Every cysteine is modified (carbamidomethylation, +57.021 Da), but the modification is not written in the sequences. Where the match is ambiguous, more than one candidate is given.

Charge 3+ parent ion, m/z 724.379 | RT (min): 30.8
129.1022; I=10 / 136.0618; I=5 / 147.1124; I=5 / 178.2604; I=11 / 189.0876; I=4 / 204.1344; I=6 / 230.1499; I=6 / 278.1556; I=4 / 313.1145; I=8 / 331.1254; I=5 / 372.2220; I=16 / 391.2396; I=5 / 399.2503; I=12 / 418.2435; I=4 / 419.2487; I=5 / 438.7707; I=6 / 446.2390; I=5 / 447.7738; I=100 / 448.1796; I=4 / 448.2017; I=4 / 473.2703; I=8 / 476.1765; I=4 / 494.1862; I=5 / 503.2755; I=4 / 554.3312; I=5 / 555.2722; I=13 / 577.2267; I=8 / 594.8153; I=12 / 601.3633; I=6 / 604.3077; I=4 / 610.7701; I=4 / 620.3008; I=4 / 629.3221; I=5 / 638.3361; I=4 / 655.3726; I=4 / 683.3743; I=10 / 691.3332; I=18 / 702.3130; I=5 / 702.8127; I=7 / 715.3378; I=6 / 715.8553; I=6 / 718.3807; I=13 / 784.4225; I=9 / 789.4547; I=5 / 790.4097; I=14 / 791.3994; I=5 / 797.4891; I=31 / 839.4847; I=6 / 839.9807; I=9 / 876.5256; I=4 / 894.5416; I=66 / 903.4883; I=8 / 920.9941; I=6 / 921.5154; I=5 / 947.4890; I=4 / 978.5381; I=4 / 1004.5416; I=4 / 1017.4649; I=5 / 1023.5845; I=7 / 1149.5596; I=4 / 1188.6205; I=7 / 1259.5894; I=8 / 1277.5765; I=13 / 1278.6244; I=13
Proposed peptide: ESNYTKPGGTLEPPVKTPAGK (prob. 99%)
Elemental formula: C96H155N25O32 | Explained intensity: 58% | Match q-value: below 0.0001 | Protein: Deaminated glutathione amidase (Nit1, Q8VDK1) | Precursor neutral mass: 2170.115 Da | Order not shown by the fragments: E1-N3, T5-L11, P14-V15, P18-A19
Assigned peaks:
147.1124,y1
204.1344,y2
372.2220,y4
473.2703,y5
601.3633,y6
797.4891,y8
399.2503,y8++
894.5416,y9
447.7738,y9++
1023.5845,y10
839.4847,y17++
331.1254,b3
494.1862,b4
129.1022,y1-H2O
876.5256,y9-H2O
438.7707,y9-H2O++
313.1145,b3-H2O
476.1765,b4-H2O
577.2267,b5-H2O
1017.4649,b10-H2O
1259.5894,b12-H2O
189.0876,a2
718.3807,precursor-H2O+++
230.1499,internal-TK
839.9807,y17++ 13C

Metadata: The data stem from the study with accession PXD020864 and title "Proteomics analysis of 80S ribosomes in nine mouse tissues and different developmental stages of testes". Sample source (organism): Mus musculus. Recorded for this sample: material: kidney; time: adult; extract: 80S ribosome (monosome) proteins. The digestion used trypsin. The peptide ions were fragmented by HCD; the mass spectrometer was Orbitrap Fusion Lumos.